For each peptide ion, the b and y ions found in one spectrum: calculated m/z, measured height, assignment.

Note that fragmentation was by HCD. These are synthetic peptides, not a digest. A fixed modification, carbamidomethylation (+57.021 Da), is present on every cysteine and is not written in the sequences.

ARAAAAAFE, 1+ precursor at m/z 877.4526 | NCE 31
228.146: 341 = b2
295.129: 412 = y2
299.183: 188 = b3
441.257: 235 = b5
512.294: 177 = b6
583.331: 365 = b7
730.399: 1000 = b8

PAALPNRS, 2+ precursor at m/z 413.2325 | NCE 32
169.097: 510 = b2
237.127: 10 = y4²⁺
240.134: 100 = b3
293.669: 200 = y5²⁺
473.247: 90 = y4
586.331: 1000 = y5
657.368: 620 = y6
728.405: 220 = y7

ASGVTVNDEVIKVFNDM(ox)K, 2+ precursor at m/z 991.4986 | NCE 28
294.148: 1000 = y2
315.166: 333 = b4
416.214: 333 = b5
523.218: 333 = y4
670.286: 667 = y5
769.355: 667 = y6
834.419: 1000 = y14²⁺
897.450: 1000 = y7
912.464: 333 = y16²⁺
1010.534: 667 = y8
1238.645: 333 = y10
1312.711: 667 = b13
1353.672: 333 = y11
1467.715: 1000 = y12
1566.783: 333 = y13
1667.831: 667 = y14
1688.849: 667 = b16

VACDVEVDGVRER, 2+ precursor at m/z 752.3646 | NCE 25
171.113: 20 = b2
175.119: 220 = y1
304.162: 20 = y2
331.143: 60 = b3
415.728: 90 = y7²⁺
446.170: 130 = b4
480.249: 30 = y8²⁺
529.783: 980 = y9²⁺
545.239: 90 = b5
587.297: 80 = y10²⁺
616.353: 1000 = y5
667.312: 180 = y11²⁺
674.281: 150 = b6
702.830: 100 = y12²⁺
731.379: 130 = y6
773.350: 90 = b7
830.448: 80 = y7
888.377: 330 = b8
959.490: 30 = y8
1329.610: 140 = b12

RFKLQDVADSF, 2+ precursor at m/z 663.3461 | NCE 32
166.086: 760 = y1
253.118: 760 = y2
304.177: 180 = b2
337.211: 100 = b5²⁺
368.145: 70 = y3
394.724: 450 = b6²⁺
432.272: 190 = b3
439.182: 40 = y4
444.259: 320 = b7²⁺
479.777: 210 = b8²⁺
537.291: 1000 = b9²⁺
545.356: 170 = b4
580.807: 310 = b10²⁺
673.414: 380 = b5
788.441: 950 = b6
887.510: 410 = b7
958.547: 400 = b8
1073.574: 490 = b9
1160.606: 70 = b10

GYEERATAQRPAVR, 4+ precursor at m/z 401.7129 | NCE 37
175.119: 690 = y1
221.642: 130 = y4²⁺
274.187: 40 = y2
299.693: 40 = y5²⁺
345.224: 90 = y3
363.722: 50 = y6²⁺
375.892: 200 = y10³⁺
399.241: 190 = y7²⁺
418.906: 510 = y11³⁺
442.277: 850 = y4
444.221: 20 = b12³⁺
449.764: 240 = y8²⁺
461.920: 1000 = y12³⁺
485.283: 400 = y9²⁺
516.274: 50 = y13³⁺
581.784: 20 = b10²⁺
630.310: 60 = b11²⁺
692.376: 70 = y12²⁺

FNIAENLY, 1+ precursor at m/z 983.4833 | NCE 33
262.119: 1000 = b2
295.165: 50 = y2
375.203: 480 = b3
446.240: 130 = b4
575.282: 100 = b5
689.325: 130 = b6
802.409: 140 = b7

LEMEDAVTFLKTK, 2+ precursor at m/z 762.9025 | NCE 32
147.113: 60 = y1
243.134: 1000 = b2
248.160: 210 = y2
374.174: 100 = b3
376.255: 230 = y3
489.340: 170 = y4
503.217: 50 = b4
511.798: 30 = y9²⁺
576.319: 50 = y10²⁺
618.244: 40 = b5
636.408: 190 = y5
641.839: 380 = y11²⁺
689.281: 50 = b6
706.361: 130 = y12²⁺
737.456: 560 = y6
788.349: 30 = b7
836.524: 320 = y7
889.397: 10 = b8
907.561: 290 = y8
1022.588: 530 = y9
1151.631: 430 = y10
1282.671: 570 = y11
1411.714: 70 = y12

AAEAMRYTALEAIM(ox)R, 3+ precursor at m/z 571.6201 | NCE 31
143.081: 400 = b2
175.119: 1000 = y1
272.124: 100 = b3
435.238: 200 = y3
506.276: 500 = y4
539.771: 100 = b10²⁺
635.318: 400 = y5
685.850: 200 = y11²⁺
721.368: 500 = y12²⁺
748.402: 200 = y6
785.889: 600 = y13²⁺
821.408: 300 = y14²⁺
965.451: 300 = b9

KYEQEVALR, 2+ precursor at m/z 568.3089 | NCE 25
715.410: 250 = y6
844.452: 750 = y7
1007.516: 1000 = y8

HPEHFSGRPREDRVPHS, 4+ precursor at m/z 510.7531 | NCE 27
235.119: 59 = b2
482.560: 29 = b12³⁺
559.617: 59 = y14³⁺
599.968: 29 = b15³⁺
602.631: 118 = y15³⁺
634.982: 1000 = y16³⁺

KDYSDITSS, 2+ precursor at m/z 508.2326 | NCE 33
106.050: 495 = y1
193.082: 1000 = y2
244.129: 152 = b2
294.130: 91 = y3
407.193: 101 = b3
412.195: 81 = b7²⁺
494.225: 61 = b4
609.251: 808 = b5
722.336: 444 = b6
823.383: 222 = b7
910.415: 40 = b8